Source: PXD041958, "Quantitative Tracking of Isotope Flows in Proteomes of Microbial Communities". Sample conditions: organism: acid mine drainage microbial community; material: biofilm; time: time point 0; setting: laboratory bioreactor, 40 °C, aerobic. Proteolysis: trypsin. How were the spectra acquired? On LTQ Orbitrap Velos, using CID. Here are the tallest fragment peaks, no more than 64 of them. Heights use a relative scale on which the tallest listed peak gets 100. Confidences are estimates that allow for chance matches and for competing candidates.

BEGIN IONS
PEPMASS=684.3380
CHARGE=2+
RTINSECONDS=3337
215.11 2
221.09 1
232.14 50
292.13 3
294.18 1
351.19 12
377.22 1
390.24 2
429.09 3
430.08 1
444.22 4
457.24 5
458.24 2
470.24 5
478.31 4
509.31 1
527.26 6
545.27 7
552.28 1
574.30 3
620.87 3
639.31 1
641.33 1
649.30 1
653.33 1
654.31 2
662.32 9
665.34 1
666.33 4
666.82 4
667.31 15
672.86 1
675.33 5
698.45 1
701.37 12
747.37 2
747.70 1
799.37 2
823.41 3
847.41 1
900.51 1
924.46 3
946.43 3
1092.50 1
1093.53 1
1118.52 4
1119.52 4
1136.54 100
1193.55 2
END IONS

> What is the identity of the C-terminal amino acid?
R (arginine).

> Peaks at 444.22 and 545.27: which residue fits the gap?
The step is 101.05; threonine (T) has residue mass 101.05 and matches it.

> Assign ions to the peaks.
232.14: y2 +GR, 444.22: y4 +PD, 545.27: y5 +T, 701.37: y6 +R, 351.19: y6(2+), 574.30: y10(2+), 221.09: b2 +YG, 292.13: b3 +A, 552.28: b5 +LF, 667.31: b6 +D, 823.41: b7 +R, 924.46: b8 +T, 1136.54: b10 +PD, 1193.55: b11 +G, 215.11: y2-NH3, 527.26: y5-H2O, 799.37: y7-NH3, 946.43: y8-NH3, 649.30: b6-H2O, 1118.52: b10-H2O, 639.31: a6, 675.33: p-H2O(2+), 470.24: internal DRTP, 1119.52: b10-H2O+i

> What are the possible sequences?
YGALFDRTPDGR (prob. 0.99)

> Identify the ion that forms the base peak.
It is b10 at m/z 1136.54: the first 10 residues (YGALFDRTPD), charge 1+.

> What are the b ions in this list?
b2, b3, b5, b6, b7, b8, b10 and b11.